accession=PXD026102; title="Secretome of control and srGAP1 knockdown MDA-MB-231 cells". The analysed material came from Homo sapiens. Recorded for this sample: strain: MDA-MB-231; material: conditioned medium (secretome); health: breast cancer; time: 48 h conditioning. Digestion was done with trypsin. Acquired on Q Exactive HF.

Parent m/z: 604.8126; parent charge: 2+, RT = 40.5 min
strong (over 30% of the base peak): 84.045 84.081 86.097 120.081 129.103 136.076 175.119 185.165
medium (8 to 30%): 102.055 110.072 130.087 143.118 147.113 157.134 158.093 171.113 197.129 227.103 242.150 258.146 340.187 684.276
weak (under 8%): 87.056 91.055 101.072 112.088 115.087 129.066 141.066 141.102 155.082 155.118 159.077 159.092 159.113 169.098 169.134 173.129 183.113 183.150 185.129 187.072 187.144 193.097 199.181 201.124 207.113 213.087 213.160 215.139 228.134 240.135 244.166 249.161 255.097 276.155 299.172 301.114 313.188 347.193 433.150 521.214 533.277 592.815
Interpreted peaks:
mz,ion
175.12,y1 +R
521.21,y4 +AC(+57.02)D
684.28,y5 +Y
171.11,b2 +LG
242.15,b3 +A
158.09,y1-NH3
433.15,y3-NH3
143.12,a2
228.13,internal-GAV
299.17,internal-GAVA
86.10,L/I immonium
112.09,R-NH3 immonium
136.08,Y immonium
Leading candidate: LGAVALYAC(+57.02)DR (high, 98%)
Chemical formula: C52H85N15O16S; Mass error: +7.2 ppm; From protein: Sushi, nidogen and EGF-like domain-containing protein 1 (SNED1, Q8TER0); Residues: 716-726; Organism: Homo sapiens; Observed mass: 1207.611 Da